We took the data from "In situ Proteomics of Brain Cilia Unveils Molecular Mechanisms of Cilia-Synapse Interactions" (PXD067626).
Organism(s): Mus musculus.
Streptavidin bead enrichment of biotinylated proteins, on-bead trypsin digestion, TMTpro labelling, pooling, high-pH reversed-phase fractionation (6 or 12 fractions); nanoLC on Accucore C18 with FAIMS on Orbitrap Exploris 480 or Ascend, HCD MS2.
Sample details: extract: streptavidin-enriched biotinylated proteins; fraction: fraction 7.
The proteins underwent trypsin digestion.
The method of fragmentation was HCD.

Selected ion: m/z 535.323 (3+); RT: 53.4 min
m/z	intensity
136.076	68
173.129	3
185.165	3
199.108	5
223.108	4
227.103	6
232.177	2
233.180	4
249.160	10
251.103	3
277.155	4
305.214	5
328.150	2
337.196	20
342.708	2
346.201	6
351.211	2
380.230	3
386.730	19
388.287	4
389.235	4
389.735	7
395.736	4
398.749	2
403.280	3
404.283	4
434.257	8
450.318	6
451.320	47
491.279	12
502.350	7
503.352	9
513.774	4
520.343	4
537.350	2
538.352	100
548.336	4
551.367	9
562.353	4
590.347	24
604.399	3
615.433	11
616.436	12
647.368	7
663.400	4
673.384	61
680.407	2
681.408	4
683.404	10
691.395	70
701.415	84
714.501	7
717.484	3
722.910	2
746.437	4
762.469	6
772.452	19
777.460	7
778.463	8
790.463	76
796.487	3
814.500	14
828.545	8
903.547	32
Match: [TMTpro]-EGVTVLYSK[TMTpro]
Chance of being right: 99%
Runners-up: none
Modifications: a TMTpro tag on the N-terminus and a TMTpro tag on K9
Theoretical neutral mass: 1602.9478 Da
Backbone bonds with an ion: 8 of 8
Protein: HECT-type E3 ubiquitin transferase (Herc1, E9PZP8)
Precursor neutral mass: 1602.947 Da
Order taken from the database: none
What each peak is:
* 538.352 = y2
* 701.415 = y3
* 790.463 = b5
* 691.395 = b4
* 136.076 = immonium Y
* 673.384 = b4-H2O
* 451.320 = y1
* 903.547 = b6
* 590.347 = b3
* 772.452 = b5-H2O
* 814.500 = y4
* 491.279 = b2
* 249.160 = internal LY-CO
* 683.404 = y3-H2O
* 434.257 = b1
* 762.469 = a5
* 305.214 = whole tag
* 562.353 = a3
* 520.343 = y2-H2O
* 223.108 = internal YS-CO
* 663.400 = a4
* 548.336 = y7-H2O 2+
* 277.155 = internal LY
* 796.487 = y4-H2O
* 251.103 = internal YS
* 351.211 = y3 2+
* 398.749 = y4-H2O 2+